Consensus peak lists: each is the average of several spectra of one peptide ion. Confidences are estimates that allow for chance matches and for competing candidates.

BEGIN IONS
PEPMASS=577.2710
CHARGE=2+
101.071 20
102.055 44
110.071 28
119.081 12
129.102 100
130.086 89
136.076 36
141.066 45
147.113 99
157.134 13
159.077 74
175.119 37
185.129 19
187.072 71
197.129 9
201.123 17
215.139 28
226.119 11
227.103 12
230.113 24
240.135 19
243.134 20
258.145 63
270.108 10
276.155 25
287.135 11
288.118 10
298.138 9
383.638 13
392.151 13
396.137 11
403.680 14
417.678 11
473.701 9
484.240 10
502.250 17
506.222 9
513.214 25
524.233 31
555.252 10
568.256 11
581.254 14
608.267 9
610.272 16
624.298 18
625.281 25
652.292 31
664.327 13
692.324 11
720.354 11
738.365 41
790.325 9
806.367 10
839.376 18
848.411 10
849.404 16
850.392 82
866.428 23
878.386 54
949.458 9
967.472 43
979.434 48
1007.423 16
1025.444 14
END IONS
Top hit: GETQLTPEEK, carrying a sodium ion in place of a proton (+21.982 Da) at an undetermined site
How sure: 99%
Source protein: DNA-directed RNA polymerase subunit beta (rpoB, P0A8V2) | Residues: 891-900 | Taxon: Escherichia coli
Fragment annotation: 101.07 = immonium Q | 102.06 = immonium E | 129.10 = y1-H2O | 130.09 = y1-NH3 | 147.11 = y1 | 159.08 = a2 | 187.07 = b2 | 197.13 = internal LT-H2O | 215.14 = internal LT | 230.11 = internal TQ | 258.15 = y2-H2O | 270.11 = b3-H2O | 276.16 = y2 | 288.12 = b3 | 484.24 = y8^2 | 506.22 = y4-H2O | 524.23 = y4 | 625.28 = y5 | 720.35 = y6-H2O | 738.37 = y6 | 848.41 = y7-H2O | 849.40 = y7-NH3 | 850.39 = a8 | 866.43 = y7 | 878.39 = b8 | 949.46 = y8-H2O | 967.47 = y8 | 979.43 = a9 | 1007.42 = b9

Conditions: Sample source (organism): Escherichia coli. Dissociation method: HCD.